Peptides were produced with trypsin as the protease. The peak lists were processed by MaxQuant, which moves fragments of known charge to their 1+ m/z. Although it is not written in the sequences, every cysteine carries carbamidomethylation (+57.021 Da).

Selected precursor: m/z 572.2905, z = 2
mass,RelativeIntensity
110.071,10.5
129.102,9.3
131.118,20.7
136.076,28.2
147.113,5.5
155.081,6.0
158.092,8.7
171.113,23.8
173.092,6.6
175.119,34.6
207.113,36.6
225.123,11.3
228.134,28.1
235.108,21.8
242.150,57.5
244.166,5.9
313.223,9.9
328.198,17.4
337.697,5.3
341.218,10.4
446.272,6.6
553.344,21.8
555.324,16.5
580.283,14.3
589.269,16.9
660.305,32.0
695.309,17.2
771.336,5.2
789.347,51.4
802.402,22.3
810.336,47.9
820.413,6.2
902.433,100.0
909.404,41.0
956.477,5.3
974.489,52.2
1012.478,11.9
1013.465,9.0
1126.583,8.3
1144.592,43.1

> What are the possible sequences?
* LQIEAGNNER 0.99

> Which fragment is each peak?
158.092: y1-NH3
175.119: y1
225.123: b2-NH3
242.150: b2
589.269: y5
660.305: y6
771.336: y7-H2O
789.347: y7
902.433: y8
1012.478: y9-H2O
1013.465: y9-NH3

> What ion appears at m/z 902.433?
The signal at m/z 902.433 corresponds to y8, namely the last 8 residues (IEAGNNER), charge 1+.

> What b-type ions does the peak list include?
b2.

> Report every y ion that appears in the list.
y1, y5, y6, y7 and y8.

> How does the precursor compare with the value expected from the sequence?
Compared with the calculated m/z (572.2913), the error amounts to -1.4 ppm.